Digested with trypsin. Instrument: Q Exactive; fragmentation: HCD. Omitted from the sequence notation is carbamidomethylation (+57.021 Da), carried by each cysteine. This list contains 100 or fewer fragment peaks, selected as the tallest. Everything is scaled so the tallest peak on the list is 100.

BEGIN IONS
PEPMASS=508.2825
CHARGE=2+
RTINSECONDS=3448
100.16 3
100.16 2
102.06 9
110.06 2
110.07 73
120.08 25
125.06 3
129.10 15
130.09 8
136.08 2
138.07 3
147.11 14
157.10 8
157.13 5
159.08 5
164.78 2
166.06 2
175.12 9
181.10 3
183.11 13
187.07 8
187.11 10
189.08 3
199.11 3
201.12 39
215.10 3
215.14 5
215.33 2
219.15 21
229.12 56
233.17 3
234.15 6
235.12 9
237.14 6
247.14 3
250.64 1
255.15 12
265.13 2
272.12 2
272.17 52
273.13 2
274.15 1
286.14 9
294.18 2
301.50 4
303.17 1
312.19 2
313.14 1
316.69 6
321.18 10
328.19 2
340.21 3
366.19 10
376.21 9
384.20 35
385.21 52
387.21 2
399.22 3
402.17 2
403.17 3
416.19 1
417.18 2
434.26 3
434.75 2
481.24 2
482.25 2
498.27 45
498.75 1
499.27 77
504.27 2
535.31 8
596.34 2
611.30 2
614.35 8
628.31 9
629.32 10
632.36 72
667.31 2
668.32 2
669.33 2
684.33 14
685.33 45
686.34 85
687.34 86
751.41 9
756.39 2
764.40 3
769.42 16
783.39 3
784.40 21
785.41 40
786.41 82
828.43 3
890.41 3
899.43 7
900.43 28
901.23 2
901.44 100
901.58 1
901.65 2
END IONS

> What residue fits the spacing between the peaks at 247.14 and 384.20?
Spacing 137.06 -> histidine (H), residue mass 137.06.

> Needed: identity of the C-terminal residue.
Lysine (K).

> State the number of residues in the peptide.
Peptide length = 9 residues.

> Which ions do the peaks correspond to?
110.07 imm(H), 120.08 imm(F), 129.10 y1-H2O, 130.09 y1-NH3, 147.11 y1, 219.15 a2, 234.15 y2, 247.14 b2, 303.17 y3-H2O, 316.69 y6 2+, 321.18 y3, 366.19 b3-H2O, 376.21 y7-H2O 2+, 384.20 b3, 385.21 y7 2+, 399.22 int. PTLS, 434.26 y4, 434.75 y8 2+, 499.27 precursor-H2O 2+, 535.31 y5, 614.35 y6-H2O, 632.36 y6, 751.41 y7-H2O, 764.40 b7-H2O, 769.42 y7

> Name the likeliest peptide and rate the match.
FVHPTLSSK
Chance of being right: 99%